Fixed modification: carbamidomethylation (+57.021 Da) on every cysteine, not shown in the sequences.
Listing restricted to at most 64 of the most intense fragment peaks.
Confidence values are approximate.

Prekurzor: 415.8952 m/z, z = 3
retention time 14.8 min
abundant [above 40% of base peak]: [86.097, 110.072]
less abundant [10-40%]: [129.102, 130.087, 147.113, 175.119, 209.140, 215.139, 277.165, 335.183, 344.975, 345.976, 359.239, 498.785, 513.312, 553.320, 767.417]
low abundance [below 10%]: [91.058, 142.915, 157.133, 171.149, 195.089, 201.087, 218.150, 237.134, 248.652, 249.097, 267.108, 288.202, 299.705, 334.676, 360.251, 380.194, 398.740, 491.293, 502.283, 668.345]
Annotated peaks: 175.119 is y1 +R | 288.202 is y2 +L | 359.239 is y3 +A | 248.652 is y4(2+) +H | 553.320 is y5 +G | 277.165 is y5(2+) | 668.345 is y6 +D | 334.676 is y6(2+) | 767.417 is y7 +V | 502.283 is y9(2+) +HV | 335.183 is y9(3+) | 380.194 is b3 +LEH | 215.139 is a2 | 195.089 is GH internal | 209.140 is HV-CO internal | 237.134 is HV internal | 249.097 is EH-H2O internal | 267.108 is EH internal | 86.097 is imm L/I | 110.072 is imm H
Potential peptides:
  LEHVVDGHALR	99%
PTMs: none
Formula: C54H88N18O16
Theoretical neutral mass: 1244.6626 Da
Error: +1.0 ppm
Bonds covered: 9 of 10
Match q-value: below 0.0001
Protein: Bifunctional uridylyltransferase/uridylyl-removing enzyme (glnD, B8GWX0)
Position in protein: 10-20
Organism: Caulobacter vibrioides
Observed mass: 1244.664 Da

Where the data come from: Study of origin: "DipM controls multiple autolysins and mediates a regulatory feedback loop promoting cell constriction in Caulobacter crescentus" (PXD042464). Species of origin: Caulobacter vibrioides. The sample: strain: NA1000 derivative; material: cells; extract: anti-FLAG co-immunoprecipitation after formaldehyde crosslinking. Proteins were proteolysed with trypsin. Note that the data were acquired on Q Exactive Plus with HCD fragmentation.